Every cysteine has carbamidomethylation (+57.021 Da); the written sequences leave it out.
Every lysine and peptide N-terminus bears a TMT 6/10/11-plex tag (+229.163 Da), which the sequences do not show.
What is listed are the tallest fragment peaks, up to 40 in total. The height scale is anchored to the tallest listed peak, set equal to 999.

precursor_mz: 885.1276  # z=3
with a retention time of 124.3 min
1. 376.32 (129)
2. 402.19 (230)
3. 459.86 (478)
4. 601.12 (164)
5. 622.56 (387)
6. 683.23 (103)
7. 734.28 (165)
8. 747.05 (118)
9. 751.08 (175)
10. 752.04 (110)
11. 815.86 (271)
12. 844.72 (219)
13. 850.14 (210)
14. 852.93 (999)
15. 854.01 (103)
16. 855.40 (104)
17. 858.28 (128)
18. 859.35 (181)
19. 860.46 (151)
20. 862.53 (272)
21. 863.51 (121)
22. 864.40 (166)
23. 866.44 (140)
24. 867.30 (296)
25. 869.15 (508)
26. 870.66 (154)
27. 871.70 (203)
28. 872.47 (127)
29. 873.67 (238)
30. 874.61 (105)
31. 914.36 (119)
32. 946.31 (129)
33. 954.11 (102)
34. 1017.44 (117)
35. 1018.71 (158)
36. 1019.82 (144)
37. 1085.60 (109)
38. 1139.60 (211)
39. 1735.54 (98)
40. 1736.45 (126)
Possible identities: {"KTDDPIDEEEEFEELK": 0.99}
Calculated mass: 2652.3627 Da
Error: -0.6 ppm
Intensity explained: 27%
Cleavages seen: 7 of 15
Species: Mus musculus
Neutral mass: 2652.361 Da
Peak annotations:
1. 376.32 (129) "y1"
2. 402.19 (230) "b3^2+"
3. 459.86 (478) "b4^2+"
4. 601.12 (164) "unassigned"
5. 622.56 (387) "b7^2+"
6. 683.23 (103) "unassigned"
7. 734.28 (165) "unassigned"
8. 747.05 (118) "unassigned"
9. 751.08 (175) "unassigned"
10. 752.04 (110) "unassigned"
11. 815.86 (271) "b10^2+"
12. 844.72 (219) "unassigned"
13. 850.14 (210) "unassigned"
14. 852.93 (999) "unassigned"
15. 854.01 (103) "unassigned"
16. 855.40 (104) "unassigned"
17. 858.28 (128) "unassigned"
18. 859.35 (181) "unassigned"
19. 860.46 (151) "unassigned"
20. 862.53 (272) "unassigned"
21. 863.51 (121) "unassigned"
22. 864.40 (166) "unassigned"
23. 866.44 (140) "unassigned"
24. 867.30 (296) "unassigned"
25. 869.15 (508) "unassigned"
26. 870.66 (154) "unassigned"
27. 871.70 (203) "b11-H2O^2+"
28. 872.47 (127) "unassigned"
29. 873.67 (238) "unassigned"
30. 874.61 (105) "unassigned"
31. 914.36 (119) "unassigned"
32. 946.31 (129) "unassigned"
33. 954.11 (102) "b12^2+"
34. 1017.44 (117) "unassigned"
35. 1018.71 (158) "b13^2+"
36. 1019.82 (144) "unassigned"
37. 1085.60 (109) "unassigned"
38. 1139.60 (211) "b15^2+"
39. 1735.54 (98) "unassigned"
40. 1736.45 (126) "unassigned"

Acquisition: Species in the dataset: Homo sapiens and Mus musculus. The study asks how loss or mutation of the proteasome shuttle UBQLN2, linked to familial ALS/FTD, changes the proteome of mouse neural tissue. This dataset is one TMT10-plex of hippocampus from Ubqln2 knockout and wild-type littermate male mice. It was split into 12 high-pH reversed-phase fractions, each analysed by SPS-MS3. Recorded for this sample: material: hippocampus; tmt channels: Ubqln2 knockout and wild type littermates mixed; method: TMT10-plex SPS-MS3, Orbitrap Fusion; fraction: 5. Digested with trypsin. Precursor fragmentation: CID. Fragment masses are of low resolution, good to about 0.5 m/z.